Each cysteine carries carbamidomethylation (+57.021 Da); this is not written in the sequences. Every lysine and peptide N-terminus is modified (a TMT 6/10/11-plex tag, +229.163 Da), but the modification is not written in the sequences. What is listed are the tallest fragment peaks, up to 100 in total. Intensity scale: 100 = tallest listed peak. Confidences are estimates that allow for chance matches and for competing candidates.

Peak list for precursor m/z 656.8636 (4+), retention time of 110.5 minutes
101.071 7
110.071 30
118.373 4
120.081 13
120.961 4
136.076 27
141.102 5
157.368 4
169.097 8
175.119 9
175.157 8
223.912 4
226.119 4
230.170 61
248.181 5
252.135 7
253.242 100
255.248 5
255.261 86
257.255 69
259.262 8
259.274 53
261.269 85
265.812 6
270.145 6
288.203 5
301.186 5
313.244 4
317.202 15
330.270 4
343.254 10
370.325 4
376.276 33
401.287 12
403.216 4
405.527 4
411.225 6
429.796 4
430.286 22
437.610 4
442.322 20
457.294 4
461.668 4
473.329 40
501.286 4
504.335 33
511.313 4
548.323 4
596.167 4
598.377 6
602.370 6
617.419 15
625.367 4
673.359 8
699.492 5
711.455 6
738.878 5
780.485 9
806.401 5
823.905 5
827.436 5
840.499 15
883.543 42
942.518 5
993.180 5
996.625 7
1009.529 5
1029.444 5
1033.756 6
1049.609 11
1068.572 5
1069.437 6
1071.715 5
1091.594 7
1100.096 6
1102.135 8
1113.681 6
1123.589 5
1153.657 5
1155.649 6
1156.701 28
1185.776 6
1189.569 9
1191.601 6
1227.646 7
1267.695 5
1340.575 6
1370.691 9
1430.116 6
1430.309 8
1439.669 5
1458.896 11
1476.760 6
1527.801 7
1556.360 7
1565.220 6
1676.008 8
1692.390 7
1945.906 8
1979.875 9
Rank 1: GKNESGQEGMVPATYLQK 90%
Modifications: only the fixed ones
Mass error: +0.2 ppm
Bonds covered: 7 of 17
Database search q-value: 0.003
From protein: Tyrosine-protein kinase (MGAL_10B051733, A0A8B6C3T8)
Protein's organism: Mytilus galloprovincialis
Measured neutral mass: 2623.425 Da
Order not fixed by the main ion series: G1-G9, P12-T14
Interpreted peaks:
- y1+, 376.276
- y2+, 504.335
- y3+, 617.419
- y4+, 780.485
- y7+, 1049.609
- b9++, 673.359
- b10+, 1476.760
- b10++, 738.878
- Imm-Q, 101.071
- Imm-Y, 136.076
- tag ion, 230.170

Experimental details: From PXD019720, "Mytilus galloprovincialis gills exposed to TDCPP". The sample was obtained from Mytilus galloprovincialis. Recorded for this sample: run type: fraction series; material: gills; mixed conditions: control, solvent control (acetone) and TDCPP 10 µg/L at 7 and 28 days; extract: high pH reversed-phase peptide fraction; fraction: fraction 5. Enzymatic digestion was performed using trypsin. Source instrument: LTQ Orbitrap Elite.